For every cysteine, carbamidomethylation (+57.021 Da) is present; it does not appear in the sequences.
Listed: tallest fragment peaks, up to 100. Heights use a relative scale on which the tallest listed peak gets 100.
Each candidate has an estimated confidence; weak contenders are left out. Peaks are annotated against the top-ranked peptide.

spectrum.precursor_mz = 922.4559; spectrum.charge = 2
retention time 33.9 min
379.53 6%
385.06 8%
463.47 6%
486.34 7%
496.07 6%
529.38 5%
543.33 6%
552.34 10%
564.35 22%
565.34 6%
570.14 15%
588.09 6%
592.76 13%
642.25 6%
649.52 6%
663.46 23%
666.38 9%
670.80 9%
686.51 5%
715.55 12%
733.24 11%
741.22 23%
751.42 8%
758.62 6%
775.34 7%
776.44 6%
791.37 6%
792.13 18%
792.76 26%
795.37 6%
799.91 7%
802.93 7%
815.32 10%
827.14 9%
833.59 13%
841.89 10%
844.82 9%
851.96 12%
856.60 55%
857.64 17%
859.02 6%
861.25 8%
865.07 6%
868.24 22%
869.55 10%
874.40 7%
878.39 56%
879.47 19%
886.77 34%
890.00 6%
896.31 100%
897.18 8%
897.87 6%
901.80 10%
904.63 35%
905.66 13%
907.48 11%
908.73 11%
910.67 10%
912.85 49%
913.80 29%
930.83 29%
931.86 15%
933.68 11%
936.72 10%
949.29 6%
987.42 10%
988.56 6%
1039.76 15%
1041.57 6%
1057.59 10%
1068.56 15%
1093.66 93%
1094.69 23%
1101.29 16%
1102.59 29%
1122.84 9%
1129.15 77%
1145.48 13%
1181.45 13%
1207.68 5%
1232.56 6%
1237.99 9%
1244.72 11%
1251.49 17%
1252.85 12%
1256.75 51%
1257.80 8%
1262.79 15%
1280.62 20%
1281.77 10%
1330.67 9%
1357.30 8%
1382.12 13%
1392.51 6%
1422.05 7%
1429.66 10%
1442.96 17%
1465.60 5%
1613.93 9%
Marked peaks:
  1093.66 y10
  1256.75 y11
  663.46 y6
  1094.69 y10 isotope
  564.35 y5
  1280.62 b12
  1442.96 y12
  1262.79 b12-H2O
  1068.56 b10
  833.59 y8
  1281.77 b12 isotope
  751.42 b7
  1257.80 y11 isotope
  463.47 y4
  565.34 y5 isotope
  758.62 y7-H2O
Putative peptide: VGSTGWYYPGLVTSSNR (confidence 0.99)
Modified residues: none
Elemental formula: C83H122N22O26
Precursor mass error: +3.9 ppm
Explained intensity: 21%
Cleavages seen: 8 of 16
Observed mass: 1842.897 Da

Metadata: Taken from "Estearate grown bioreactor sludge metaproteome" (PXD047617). Metaproteomics combined with 16S rRNA gene sequencing was used to identify microorganisms and pathways involved in anaerobic conversion of long-chain fatty acids by bioreactor sludge. Communities incubated with stearate (saturated C18:0) and oleate (unsaturated C18:1) were compared; this dataset holds gel fractions of the stearate-grown sludge. Digestion was done with trypsin. Dissociation method: CID. Low-resolution MS/MS; allow 0.5 m/z on fragment masses.